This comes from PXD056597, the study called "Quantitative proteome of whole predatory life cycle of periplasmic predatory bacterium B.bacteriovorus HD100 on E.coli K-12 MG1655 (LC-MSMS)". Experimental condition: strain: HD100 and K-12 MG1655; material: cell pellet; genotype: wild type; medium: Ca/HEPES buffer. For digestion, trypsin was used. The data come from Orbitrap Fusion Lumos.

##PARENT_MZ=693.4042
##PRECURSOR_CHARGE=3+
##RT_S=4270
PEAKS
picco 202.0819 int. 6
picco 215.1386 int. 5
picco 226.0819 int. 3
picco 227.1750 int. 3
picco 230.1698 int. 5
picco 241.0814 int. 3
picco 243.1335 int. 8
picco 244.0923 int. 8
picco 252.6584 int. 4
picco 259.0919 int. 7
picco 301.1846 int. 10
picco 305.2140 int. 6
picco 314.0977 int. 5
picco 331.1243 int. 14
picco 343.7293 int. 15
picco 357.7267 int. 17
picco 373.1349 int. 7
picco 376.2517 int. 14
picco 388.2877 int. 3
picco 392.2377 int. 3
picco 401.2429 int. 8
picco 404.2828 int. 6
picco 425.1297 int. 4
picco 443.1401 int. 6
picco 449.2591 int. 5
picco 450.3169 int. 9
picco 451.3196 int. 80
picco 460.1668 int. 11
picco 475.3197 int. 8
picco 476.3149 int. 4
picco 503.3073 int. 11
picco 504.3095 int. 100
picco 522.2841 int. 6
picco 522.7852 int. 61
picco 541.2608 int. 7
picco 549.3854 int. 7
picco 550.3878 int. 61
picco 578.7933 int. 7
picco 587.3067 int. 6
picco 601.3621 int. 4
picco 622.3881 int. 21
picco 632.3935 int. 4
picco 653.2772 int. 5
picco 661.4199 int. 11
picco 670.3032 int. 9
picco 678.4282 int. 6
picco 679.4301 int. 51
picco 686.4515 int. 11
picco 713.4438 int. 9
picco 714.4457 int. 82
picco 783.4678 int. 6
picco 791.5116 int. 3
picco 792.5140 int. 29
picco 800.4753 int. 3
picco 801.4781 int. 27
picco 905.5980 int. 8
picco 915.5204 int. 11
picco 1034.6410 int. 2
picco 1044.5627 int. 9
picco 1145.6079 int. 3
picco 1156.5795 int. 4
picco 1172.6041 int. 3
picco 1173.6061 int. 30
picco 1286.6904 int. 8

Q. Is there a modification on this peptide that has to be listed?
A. Yes. Mods: a TMTpro tag on the N-terminus and a TMTpro tag on K13.

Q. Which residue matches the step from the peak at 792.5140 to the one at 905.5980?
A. The spacing comes out at 113.0840. That corresponds to leucine or isoleucine (L/I), residue mass 113.0841.

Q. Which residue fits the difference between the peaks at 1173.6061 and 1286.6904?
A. Observed 113.0843, residue mass 113.0841, matched to leucine or isoleucine (L/I).

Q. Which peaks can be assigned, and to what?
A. 451.3196 y1 | 550.3878 y2 | 679.4301 y3 | 792.5140 y4 | 905.5980 y5 | 1034.6410 y6 | 376.2517 b1 | 504.3095 b2 | 601.3621 b3 | 714.4457 b4 | 801.4781 b5 | 915.5204 b6 | 1044.5627 b7 | 1173.6061 b8 | 1286.6904 b9 | 661.4199 y3-18 | 783.4678 b5-18 | 1156.5795 b8-17 | 476.3149 a2 | 686.4515 a4 | 1145.6079 a8 | 202.0819 int SN | 215.1386 int EL-28 | 226.0819 int NE-18 | 227.1750 int LL | 241.0814 int EE-18 | 243.1335 int EL | 244.0923 int NE | 259.0919 int EE | 331.1243 int SNE | 373.1349 int NEE | 460.1668 int SNEE | 541.2608 int PISNE | 670.3032 int PISNEE | 305.2140 tag ion

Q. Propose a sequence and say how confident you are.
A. [TMTpro]-AQPISNEELLEVK[TMTpro] 0.99

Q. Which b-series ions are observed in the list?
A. b1, b2, b3, b4, b5, b6, b7, b8 and b9.

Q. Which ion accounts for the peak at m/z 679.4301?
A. Assignment for m/z 679.4301: y3, i.e. the last 3 residues (EVK), charge 1+.